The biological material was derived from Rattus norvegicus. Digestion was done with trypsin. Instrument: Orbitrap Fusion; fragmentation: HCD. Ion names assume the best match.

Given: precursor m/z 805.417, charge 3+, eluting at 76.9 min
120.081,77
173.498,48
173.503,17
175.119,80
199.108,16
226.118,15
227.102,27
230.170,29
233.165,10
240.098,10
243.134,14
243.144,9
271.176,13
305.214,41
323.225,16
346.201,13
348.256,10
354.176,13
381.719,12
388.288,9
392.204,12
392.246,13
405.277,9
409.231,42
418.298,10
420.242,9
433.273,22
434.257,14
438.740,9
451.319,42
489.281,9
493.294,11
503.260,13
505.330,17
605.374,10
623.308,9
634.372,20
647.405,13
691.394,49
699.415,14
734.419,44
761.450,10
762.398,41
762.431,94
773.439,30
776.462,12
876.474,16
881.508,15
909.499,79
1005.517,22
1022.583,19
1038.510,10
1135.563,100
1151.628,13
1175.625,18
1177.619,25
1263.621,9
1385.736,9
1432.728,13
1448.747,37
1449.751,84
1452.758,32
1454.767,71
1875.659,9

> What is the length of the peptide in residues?
The peptide is 18 residues long.

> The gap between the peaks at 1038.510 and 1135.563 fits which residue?
The gap equals 97.053 and corresponds to proline (P), which has a residue mass of 97.053.

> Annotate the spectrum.
175.119 [y(1)], 409.231 [y(3)], 762.398 [y(6)], 1038.510 [y(8)], 1135.563 [y(9)], 1263.621 [y(10)], 392.246 [b(1)], 505.330 [b(2)], 634.372 [b(3)], 691.394 [b(4)], 762.431 [b(5)], 909.499 [b(6)], 1022.583 [b(7)], 1151.628 [b(8)], 392.204 [y(3)-NH3], 623.308 [y(10)-H2O^2+], 881.508 [a(6)], 199.108 [int PE-CO], 226.118 [int QP], 227.102 [int PE], 243.134 [int LE], 354.176 [int PQQ], 120.081 [imm. F], 305.214 [cleaved tag]

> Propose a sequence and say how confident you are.
[TMTpro]-SLEGAFLEQPEFPQQPHR [firm]